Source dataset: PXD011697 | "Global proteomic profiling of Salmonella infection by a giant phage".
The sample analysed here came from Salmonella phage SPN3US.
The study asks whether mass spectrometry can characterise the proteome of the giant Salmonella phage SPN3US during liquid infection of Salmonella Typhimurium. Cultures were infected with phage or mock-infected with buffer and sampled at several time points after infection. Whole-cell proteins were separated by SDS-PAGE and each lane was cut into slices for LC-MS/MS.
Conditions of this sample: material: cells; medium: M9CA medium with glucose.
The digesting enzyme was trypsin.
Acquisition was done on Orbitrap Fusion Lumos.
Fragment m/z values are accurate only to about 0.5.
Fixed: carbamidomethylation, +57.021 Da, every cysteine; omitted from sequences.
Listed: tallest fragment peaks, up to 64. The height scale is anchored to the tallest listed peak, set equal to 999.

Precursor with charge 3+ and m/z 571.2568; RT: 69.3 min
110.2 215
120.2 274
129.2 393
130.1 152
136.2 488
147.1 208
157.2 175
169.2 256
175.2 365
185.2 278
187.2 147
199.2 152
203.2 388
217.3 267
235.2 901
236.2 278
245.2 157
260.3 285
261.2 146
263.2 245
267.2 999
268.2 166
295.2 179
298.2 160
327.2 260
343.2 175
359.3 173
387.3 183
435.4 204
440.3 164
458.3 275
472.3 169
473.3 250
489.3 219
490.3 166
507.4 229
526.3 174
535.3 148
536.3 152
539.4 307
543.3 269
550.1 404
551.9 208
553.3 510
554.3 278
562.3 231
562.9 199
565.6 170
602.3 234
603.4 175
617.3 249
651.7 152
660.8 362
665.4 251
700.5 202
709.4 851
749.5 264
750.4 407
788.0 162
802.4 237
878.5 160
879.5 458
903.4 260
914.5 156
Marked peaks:
mz,ion
175.2,y1 +R
550.1,y4 +DLF
665.4,y5 +D
802.4,y6 +H
903.4,y7 +T
551.9,y9^2 +AQ
617.3,y10^2 +M
660.8,y11^2 +S
709.4,y12^2 +P
295.2,b2 +M[Oxidation]F
157.2,y1-H2O
267.2,a2
110.2,Imm-H
120.2,Imm-F
Candidates:
1. M[Oxidation]FPSMAQTHDDLFR: near certain, 99%
Mods: oxidation on M1 | Chemical formula: C74H110N20O23S2 | Bond coverage: 9 of 13 | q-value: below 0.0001 | From protein: Putative virion structural protein 2 (SPN3US_0048, G5DEE1) | Location: 75-88 | Order not fixed by the main ion series: M1-F2, A6-Q7, D11-F13